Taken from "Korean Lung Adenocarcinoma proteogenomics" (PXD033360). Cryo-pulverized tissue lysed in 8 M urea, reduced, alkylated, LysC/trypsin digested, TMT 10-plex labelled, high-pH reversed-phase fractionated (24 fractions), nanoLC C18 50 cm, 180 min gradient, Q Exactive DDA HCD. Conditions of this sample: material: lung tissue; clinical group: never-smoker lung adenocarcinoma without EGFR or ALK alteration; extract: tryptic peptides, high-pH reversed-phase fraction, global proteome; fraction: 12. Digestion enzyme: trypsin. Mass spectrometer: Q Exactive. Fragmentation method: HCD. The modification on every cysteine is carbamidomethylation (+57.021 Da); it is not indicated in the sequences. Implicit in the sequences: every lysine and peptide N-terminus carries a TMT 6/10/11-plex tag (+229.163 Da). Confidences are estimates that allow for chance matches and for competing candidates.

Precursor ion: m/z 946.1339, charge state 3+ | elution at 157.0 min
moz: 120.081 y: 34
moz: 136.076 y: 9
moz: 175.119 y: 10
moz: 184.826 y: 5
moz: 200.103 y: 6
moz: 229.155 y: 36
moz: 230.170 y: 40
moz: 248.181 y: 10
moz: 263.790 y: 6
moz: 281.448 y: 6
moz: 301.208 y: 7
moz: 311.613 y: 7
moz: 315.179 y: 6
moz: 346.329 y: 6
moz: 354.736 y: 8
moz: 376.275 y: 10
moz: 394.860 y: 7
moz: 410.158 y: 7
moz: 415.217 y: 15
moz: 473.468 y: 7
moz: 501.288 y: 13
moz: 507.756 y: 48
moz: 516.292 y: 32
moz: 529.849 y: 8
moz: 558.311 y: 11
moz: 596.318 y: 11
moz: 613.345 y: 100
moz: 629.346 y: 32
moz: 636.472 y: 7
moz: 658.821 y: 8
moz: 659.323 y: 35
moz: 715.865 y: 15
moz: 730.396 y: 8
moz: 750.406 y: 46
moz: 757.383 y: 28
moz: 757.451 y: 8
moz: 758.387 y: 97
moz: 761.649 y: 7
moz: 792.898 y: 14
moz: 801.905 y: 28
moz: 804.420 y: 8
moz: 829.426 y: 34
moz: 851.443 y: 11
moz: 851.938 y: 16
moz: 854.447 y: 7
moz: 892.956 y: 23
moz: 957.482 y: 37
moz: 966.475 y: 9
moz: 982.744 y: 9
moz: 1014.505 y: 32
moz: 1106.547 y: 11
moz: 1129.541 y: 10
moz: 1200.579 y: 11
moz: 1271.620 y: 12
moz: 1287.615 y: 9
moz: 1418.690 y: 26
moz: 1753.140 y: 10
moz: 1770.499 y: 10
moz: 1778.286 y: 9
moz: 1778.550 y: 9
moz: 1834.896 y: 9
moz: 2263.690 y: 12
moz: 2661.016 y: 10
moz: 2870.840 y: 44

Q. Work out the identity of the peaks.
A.
175.119: y1 +R
516.292: y4 +PPF
613.345: y5 +P
750.406: y6 +H
966.475: y8 +TD
1129.541: y9 +Y
1200.579: y10 +A
1271.620: y11 +A
301.208: b1 +A
501.288: b3 +AE
558.311: b4 +G
629.346: b5 +A
758.387: b6 +E
829.426: b7 +A
957.482: b8 +Q
1014.505: b9 +G
596.318: y5-NH3
757.383: y13-H2O^2+
1287.615: b12-H2O
730.396: a6
1418.690: precursor^2+
200.103: AQ internal
120.081: F immonium
136.076: Y immonium
230.170: whole tag

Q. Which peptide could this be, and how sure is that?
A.
1) AAEGAEAQGFSGLFAAYTDHPPPFR (confidence 0.99)

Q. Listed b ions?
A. b1, b3, b4, b5, b6, b7, b8 and b9.

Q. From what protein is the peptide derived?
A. Vacuolar protein sorting-associated protein 18 homolog (VPS18, Q9P253), residues 235 to 259.